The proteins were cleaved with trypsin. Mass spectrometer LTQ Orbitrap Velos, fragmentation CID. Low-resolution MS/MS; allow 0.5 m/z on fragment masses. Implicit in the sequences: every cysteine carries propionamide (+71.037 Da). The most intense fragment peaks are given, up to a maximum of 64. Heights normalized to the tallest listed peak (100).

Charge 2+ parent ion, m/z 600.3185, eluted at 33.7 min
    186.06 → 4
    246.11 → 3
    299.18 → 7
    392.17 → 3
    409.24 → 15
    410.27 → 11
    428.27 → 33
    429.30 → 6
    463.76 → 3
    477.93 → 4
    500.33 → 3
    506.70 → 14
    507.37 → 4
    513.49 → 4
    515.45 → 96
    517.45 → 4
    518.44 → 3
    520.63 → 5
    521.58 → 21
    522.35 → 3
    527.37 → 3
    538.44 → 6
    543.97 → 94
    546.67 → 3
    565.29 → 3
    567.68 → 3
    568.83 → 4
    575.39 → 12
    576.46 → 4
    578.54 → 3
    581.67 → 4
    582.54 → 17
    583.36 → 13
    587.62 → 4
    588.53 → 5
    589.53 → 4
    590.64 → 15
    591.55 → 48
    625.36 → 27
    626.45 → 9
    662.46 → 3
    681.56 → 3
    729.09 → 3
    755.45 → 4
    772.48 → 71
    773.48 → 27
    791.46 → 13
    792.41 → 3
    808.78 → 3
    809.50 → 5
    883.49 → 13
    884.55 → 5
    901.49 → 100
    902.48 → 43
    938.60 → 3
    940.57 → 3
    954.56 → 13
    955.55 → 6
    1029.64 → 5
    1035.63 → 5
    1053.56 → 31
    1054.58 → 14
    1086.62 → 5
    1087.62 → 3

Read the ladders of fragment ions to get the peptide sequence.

In neutral form, the 2+ precursor at m/z 600.3185 has a mass of 1198.622 Da.

From a start of water plus a proton (19.018), the y ions read from the C-terminal end:
y2 246.11: +227.09 = a gap (could be A + R, or K/Q + V, or L/I + N, in either order)
y3 409.24: +163.13 = Y
y4 538.44: +129.20 = E
y5 625.36: +86.92 = S
y6 772.48: +147.12 = F
y7 901.49: +129.01 = E
y8 1029.64: +128.15 = K/Q
y9 1086.62: +56.98 = G
Remaining mass between the last y ion and MH+: 113.01 = L/I

b ladder, read from the N-terminal end, beginning with a proton (1.007):
b? 299.18: +298.17 = unidentified residues
b? 428.27: +129.09 = E
b? 575.39: +147.12 = F
b? 662.46: +87.07 = S
b? 791.46: +129.00 = E
b? 954.56: +163.10 = Y
b? 1053.56: +99.00 = V
MH+ - H2O - last b ion: 128.06 = K/Q

The peptide in the match is LGKEFSEYVK, at 1198.623 Da by calculation. The ladders do not distinguish L from I or K from Q.

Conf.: high
Fragment annotation: 246.11 is y2, 299.18 is b3, 392.17 is y3-NH3, 409.24 is y3, 428.27 is b4, 429.30 is b4 isotope, 515.45 is y8^2, 538.44 is y4, 543.97 is y9^2, 575.39 is b5, 576.46 is b5 isotope, 591.55 is parent-H2O^2, 625.36 is y5, 626.45 is y5 isotope, 662.46 is b6, 755.45 is y6-NH3, 772.48 is y6, 791.46 is b7, 792.41 is b7 isotope, 883.49 is y7-H2O, 901.49 is y7, 902.48 is y7 isotope, 954.56 is b8, 955.55 is b8 isotope, 1029.64 is y8, 1035.63 is b9-H2O, 1053.56 is b9, 1054.58 is b9 isotope, 1086.62 is y9, 1087.62 is y9 isotope